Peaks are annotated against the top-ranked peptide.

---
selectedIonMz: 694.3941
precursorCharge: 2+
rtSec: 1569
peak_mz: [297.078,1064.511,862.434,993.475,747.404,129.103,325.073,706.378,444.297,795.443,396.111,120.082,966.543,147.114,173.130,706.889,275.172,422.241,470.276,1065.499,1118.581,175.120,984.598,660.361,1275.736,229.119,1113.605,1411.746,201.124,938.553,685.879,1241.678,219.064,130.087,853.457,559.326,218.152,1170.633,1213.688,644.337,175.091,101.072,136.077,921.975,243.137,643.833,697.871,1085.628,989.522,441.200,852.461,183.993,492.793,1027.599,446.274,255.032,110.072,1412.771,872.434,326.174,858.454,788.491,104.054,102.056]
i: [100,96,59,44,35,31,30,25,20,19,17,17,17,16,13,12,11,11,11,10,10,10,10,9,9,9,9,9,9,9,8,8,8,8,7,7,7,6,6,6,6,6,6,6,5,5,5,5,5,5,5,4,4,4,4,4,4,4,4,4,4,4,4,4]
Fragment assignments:
147.114: y1 +K
218.152: y2 +A
275.172: y3 +G
422.241: y4 +F
1118.581: y12
853.457: b9
966.543: b10 +I
1113.605: b11 +F
1170.633: b12 +G
1241.678: b13 +A
129.103: y1-H2O
130.087: y1-NH3
201.124: y2-NH3
938.553: a10
685.879: precursor-NH3 2+
120.082: imm F
Peptide matches:
* RLPGVGDASIFGAK [90%]
PTMs: none
Formula: C62H102N18O18
Calculated mass: 1386.7619 Da
Error: +8.4 ppm
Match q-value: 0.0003
Protein: Hydrophobe/amphiphile efflux-1 family RND transporter (C3Y92_13040, A0A4P6HPS4)
Position in protein: 169-182
Likely co-fragmented peptide: REALPIDPAEGGDWKLTGR, 3+, precursor 694.37. Ions: y1 175.120, y4 446.274, b4 470.276, b7 795.443, y9 989.522

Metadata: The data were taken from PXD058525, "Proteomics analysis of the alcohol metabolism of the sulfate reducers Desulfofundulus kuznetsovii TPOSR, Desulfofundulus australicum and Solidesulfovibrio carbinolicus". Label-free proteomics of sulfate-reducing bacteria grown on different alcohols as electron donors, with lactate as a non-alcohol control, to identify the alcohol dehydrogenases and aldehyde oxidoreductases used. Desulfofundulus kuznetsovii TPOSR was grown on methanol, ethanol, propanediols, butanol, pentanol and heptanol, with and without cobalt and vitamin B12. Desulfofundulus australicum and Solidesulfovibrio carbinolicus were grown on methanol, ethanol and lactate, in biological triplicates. Recorded for this sample: material: cells; genotype: wild type; treatment: electron donor: ethanol; dose: 20 mM; medium: sulfate basal medium with cobalt and vitamin B12; time: mid-exponential phase. Protease for the digest: trypsin. MS instrument: Orbitrap Exploris 480 | fragmentation: HCD.